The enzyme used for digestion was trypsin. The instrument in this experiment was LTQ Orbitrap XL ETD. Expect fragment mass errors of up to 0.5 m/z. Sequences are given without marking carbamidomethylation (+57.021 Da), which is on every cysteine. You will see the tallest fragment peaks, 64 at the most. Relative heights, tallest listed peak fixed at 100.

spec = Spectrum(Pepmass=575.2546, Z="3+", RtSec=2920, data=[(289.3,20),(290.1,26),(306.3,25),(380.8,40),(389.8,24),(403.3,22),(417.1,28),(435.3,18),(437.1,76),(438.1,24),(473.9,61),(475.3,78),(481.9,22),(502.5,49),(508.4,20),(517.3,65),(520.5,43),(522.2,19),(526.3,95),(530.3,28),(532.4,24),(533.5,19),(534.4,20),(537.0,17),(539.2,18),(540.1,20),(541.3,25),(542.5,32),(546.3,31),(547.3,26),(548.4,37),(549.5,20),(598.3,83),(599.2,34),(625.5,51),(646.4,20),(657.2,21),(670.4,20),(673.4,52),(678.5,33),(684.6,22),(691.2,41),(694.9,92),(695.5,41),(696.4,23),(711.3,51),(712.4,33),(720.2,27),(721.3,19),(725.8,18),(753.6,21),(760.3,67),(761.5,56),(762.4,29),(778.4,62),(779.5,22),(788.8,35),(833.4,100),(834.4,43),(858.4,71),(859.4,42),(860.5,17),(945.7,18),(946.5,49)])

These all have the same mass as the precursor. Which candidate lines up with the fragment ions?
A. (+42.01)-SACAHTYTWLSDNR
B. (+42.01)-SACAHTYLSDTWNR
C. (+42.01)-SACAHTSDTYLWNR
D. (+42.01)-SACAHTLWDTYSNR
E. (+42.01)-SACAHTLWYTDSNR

Candidate B.

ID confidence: confident, 99%
Fragment matches:
  833.4 b7
  475.3 y3
  517.3 b9^2
  778.4 y6
  473.9 b8^2
  625.5 b11^2
  946.5 b8
  834.4 b7 M+1
  691.2 y5
  389.8 y6^2
  779.5 y6 M+1
  289.3 y2
  508.4 b9-H2O^2